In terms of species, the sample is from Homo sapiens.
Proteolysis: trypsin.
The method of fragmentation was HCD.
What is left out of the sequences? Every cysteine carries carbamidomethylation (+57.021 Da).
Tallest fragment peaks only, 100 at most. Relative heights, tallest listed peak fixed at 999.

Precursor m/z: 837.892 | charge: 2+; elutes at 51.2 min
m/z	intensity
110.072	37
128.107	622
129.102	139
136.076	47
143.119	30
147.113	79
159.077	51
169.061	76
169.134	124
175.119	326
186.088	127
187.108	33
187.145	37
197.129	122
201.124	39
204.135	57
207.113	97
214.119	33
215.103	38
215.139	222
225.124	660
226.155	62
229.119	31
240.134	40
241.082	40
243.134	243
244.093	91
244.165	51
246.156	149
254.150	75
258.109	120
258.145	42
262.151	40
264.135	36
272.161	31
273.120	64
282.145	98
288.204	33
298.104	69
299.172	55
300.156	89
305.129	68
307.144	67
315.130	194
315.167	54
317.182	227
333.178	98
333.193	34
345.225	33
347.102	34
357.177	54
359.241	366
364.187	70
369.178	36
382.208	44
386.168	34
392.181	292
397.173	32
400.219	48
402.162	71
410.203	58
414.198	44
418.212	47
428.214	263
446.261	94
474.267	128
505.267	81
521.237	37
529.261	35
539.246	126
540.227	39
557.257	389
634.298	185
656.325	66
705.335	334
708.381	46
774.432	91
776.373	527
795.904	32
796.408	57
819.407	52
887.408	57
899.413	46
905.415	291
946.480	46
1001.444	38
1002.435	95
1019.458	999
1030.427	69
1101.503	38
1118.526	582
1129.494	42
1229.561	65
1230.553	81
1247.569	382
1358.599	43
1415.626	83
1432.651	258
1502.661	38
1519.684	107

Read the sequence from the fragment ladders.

The precursor ion (m/z 837.892, charge 2+) has a neutral mass of 1673.769 Da.

y series, C-terminal end first, starting from the mass of water plus a proton (19.018):
y1 175.119: +156.101 = R
y2 246.156: +71.037 = A
y3 359.241: +113.085 = L/I
y4 474.267: +115.026 = D
y5 634.298: +160.031 = C(+57.02)
y6 705.335: +71.037 = A
y7 776.373: +71.038 = A
y8 905.415: +129.042 = E
y9 1019.458: +114.043 = N
y10 1118.526: +99.068 = V
y11 1247.569: +129.043 = E
y13 1432.651: +185.082 = a gap that may be A + N, or G + Q (this step gives no order)
y14 1519.684: +87.033 = S
Subtract the last y ion from the whole peptide (MH+): 155.09 = L/I with the terminal +42.01

b ions, from the N-terminus, starting at a proton (1.007):
b2 243.134: +242.127 = a gap that may be E + L/I, or K + N (this step gives no order)
b3 300.156: +57.022 = G
b4 428.214: +128.058 = Q
b5 557.257: +129.043 = E
b6 656.325: +99.068 = V
b8 899.413: +243.088 = a gap that may be D + Q, or E + N, or G + W (this step gives no order)

The matching peptide is [+42.0106]-ISGQEVNEAACDIAR; 1673.768 Da is its calculated mass. The steps do not tell L from I, so the letters chosen there are not shown by the ladders.

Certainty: 99%
What each peak is:
175.119: y1
246.156: y2
359.241: y3
474.267: y4
634.298: y5
705.335: y6
776.373: y7
905.415: y8
1019.458: y9
1118.526: y10
1247.569: y11
1432.651: y13
1519.684: y14
243.134: b2
300.156: b3
428.214: b4
557.257: b5
656.325: b6
899.413: b8
887.408: y8-18
1001.444: y9-18
1002.435: y9-17
1101.503: y10-17
1229.561: y11-18
1230.553: y11-17
1358.599: y12-17
1415.626: y13-17
1502.661: y14-17
225.124: b2-18
282.145: b3-18
410.203: b4-18
539.246: b5-18
540.227: b5-17
128.107: a1
215.139: a2
272.161: a3
400.219: a4
529.261: a5
186.088: GQ internal
201.124: EV-28 internal
214.119: VN internal
229.119: EV internal
244.093: NE internal
258.109: QE internal
273.120: SGQ internal
315.130: GQE internal
347.102: ACD internal
357.177: QEV internal
386.168: NEAA internal
402.162: SGQE internal
414.198: GQEV internal